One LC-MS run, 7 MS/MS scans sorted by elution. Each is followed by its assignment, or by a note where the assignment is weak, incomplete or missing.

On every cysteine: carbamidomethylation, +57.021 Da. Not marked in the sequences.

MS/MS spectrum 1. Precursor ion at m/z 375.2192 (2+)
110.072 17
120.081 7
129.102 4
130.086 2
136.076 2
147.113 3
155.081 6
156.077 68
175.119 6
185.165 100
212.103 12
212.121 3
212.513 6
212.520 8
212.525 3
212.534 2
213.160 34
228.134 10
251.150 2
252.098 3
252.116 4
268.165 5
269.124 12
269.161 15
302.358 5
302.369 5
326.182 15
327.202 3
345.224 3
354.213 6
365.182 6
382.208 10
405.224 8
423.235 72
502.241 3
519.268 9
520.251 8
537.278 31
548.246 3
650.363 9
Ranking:
- VLNPGLH - 99%
Molecular formula: C34H56N10O9
Explained intensity: 83%
Specificity: one end was not made by the enzyme
Annotated peaks: 110.07 (imm(H)) | 155.08 (internal-PG) | 156.08 (y1+) | 185.17 (a2+) | 212.10 (internal-NP) | 212.12 (y4++) | 213.16 (b2+) | 228.13 (internal-LN) | 251.15 (y2-H2O+) | 268.17 (internal-PGL) | 269.12 (internal-NPG) | 269.16 (y2+) | 326.18 (y3+) | 327.20 (b3+) | 382.21 (internal-LNPG) | 405.22 (y4-H2O+) | 423.24 (y4+) | 520.25 (y5-NH3+) | 537.28 (y5+) | 650.36 (y6+)

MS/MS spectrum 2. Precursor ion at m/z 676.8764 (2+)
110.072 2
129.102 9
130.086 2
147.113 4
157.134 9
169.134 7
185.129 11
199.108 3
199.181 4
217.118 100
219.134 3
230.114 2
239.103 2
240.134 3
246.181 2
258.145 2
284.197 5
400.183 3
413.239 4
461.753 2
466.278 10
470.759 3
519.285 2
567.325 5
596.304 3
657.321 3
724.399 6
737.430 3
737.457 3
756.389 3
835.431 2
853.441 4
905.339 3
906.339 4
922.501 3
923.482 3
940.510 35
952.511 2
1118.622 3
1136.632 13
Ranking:
- LINQM[Oxidation]GITPPPR - 50%
- none of these - 50%
Annotated peaks: 199.18 (a2+) | 466.28 (y4+) | 567.33 (y5+) | 737.43 (y7+)

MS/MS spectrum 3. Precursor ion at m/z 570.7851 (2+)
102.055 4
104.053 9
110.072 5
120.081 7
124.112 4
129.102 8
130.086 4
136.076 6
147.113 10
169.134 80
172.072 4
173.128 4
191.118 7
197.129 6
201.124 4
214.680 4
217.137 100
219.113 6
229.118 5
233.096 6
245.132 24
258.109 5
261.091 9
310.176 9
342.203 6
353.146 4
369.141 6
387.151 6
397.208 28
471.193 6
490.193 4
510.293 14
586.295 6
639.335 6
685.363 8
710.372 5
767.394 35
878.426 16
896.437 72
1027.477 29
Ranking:
- IMEGAEISYK - 99%
Molecular formula: C50H81N11O17S
Explained intensity: 71%
Specificity: one end was not made by the enzyme
Annotated peaks: 102.06 (imm(E)) | 104.05 (imm(M)) | 129.10 (y1-H2O+) | 130.09 (y1-NH3+) | 136.08 (imm(Y)) | 147.11 (y1+) | 173.13 (internal-IS-CO) | 201.12 (internal-IS) | 217.14 (a2+) | 233.10 (internal-ME-CO) | 245.13 (b2+) | 258.11 (internal-EGA) | 261.09 (internal-ME) | 310.18 (y2+) | 387.15 (internal-EGAE) | 397.21 (y3+) | 510.29 (y4+) | 639.34 (y5+) | 710.37 (y6+) | 767.39 (y7+) | 878.43 (y8-H2O+) | 896.44 (y8+) | 1027.48 (y9+)

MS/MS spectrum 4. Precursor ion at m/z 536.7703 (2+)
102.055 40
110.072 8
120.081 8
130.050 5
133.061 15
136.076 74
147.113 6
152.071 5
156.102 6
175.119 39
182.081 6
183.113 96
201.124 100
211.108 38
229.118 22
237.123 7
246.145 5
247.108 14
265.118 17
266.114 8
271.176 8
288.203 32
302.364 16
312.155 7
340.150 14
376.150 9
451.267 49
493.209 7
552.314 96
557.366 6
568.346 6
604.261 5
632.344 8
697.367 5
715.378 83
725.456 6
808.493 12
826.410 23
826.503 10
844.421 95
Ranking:
- EVEYTYLR - 99%
Molecular formula: C49H73N11O16
Explained intensity: 75%
Specificity: one end was not made by the enzyme
Annotated peaks: 102.06 (a1+) | 136.08 (imm(Y)) | 175.12 (y1+) | 201.12 (a2+) | 211.11 (b2-H2O+) | 229.12 (b2+) | 237.12 (internal-YT-CO) | 247.11 (internal-YT-H2O) | 265.12 (internal-YT) | 271.18 (y2-NH3+) | 288.20 (y2+) | 340.15 (b3-H2O+) | 451.27 (y3+) | 552.31 (y4+) | 604.26 (b5-H2O+) | 697.37 (y5-H2O+) | 715.38 (y5+) | 826.41 (y6-H2O+) | 844.42 (y6+)

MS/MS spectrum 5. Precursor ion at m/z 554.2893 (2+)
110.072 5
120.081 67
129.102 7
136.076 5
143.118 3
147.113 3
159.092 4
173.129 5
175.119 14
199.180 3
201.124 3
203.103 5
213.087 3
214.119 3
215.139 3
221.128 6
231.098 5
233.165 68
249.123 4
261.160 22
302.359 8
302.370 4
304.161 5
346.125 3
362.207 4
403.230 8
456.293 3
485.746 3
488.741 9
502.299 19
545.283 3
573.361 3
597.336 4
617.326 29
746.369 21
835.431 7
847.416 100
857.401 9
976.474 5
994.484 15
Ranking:
- LFTEDVVER - 99%
Molecular formula: C49H78N12O17
Explained intensity: 83%
Specificity: one end was not made by the enzyme
Annotated peaks: 120.08 (imm(F)) | 175.12 (y1+) | 203.10 (internal-TE-CO) | 213.09 (internal-TE-H2O) | 221.13 (internal-FT-CO) | 231.10 (internal-TE) | 233.17 (a2+) | 249.12 (internal-FT) | 261.16 (b2+) | 304.16 (y2+) | 346.13 (internal-TED) | 362.21 (b3+) | 403.23 (y3+) | 488.74 (y8-H2O++) | 502.30 (y4+) | 545.28 (p-H2O++) | 617.33 (y5+) | 746.37 (y6+) | 847.42 (y7+) | 976.47 (y8-H2O+) | 994.48 (y8+)

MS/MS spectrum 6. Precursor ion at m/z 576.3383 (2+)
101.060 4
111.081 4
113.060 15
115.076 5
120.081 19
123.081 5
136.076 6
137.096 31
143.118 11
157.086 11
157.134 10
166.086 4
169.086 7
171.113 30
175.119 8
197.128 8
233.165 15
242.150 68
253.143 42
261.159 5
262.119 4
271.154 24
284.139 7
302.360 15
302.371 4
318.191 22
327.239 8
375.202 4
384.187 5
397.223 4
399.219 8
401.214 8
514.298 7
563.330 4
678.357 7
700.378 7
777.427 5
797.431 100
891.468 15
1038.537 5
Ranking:
- GLALPWLPER - 45%
- GLAIPWLPER - 45%
Annotated peaks under the best match: 143.12 (a2+) | 171.11 (b2+) | 175.12 (y1+) | 242.15 (b3+) | 284.14 (internal-PW) | 384.19 (y3-NH3+) | 397.22 (internal-LPW) | 399.22 (y6++) | 401.21 (y3+) | 514.30 (y4+) | 700.38 (y5+) | 797.43 (y6+)

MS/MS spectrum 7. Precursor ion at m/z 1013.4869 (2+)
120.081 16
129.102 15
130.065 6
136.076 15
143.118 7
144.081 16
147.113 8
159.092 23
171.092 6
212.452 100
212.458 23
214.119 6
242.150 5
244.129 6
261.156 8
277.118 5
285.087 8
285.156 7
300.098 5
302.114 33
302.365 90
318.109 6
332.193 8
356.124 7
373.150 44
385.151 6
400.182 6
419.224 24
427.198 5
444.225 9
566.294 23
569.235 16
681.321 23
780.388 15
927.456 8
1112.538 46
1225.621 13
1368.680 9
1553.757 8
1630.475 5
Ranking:
- WDAIN[Deamidated]AELGQFVDFSANK - 65%
- WDAINAELGQFVDFSANK with an M+1 precursor - 25%
Annotated peaks under the best match: 120.08 (imm(F)) | 129.10 (y1-H2O+) | 147.11 (y1+) | 159.09 (imm(W)) | 244.13 (y2-NH3+) | 261.16 (y2+) | 302.11 (b2+) | 332.19 (y3+) | 373.15 (b3+) | 419.22 (y4+) | 566.29 (y5+) | 681.32 (y6+) | 780.39 (y7+) | 927.46 (y8+) | 1112.54 (y10+) | 1225.62 (y11+)

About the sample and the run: Species of origin: Legionella pneumophila. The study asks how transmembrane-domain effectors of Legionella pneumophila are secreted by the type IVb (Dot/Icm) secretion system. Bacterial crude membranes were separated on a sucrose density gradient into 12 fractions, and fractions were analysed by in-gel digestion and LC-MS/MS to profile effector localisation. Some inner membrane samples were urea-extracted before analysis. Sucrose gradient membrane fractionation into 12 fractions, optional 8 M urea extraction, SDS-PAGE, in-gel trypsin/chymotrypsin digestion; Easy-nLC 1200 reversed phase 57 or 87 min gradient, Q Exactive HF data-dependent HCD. The digestion used trypsin. Which fragmentation method? HCD.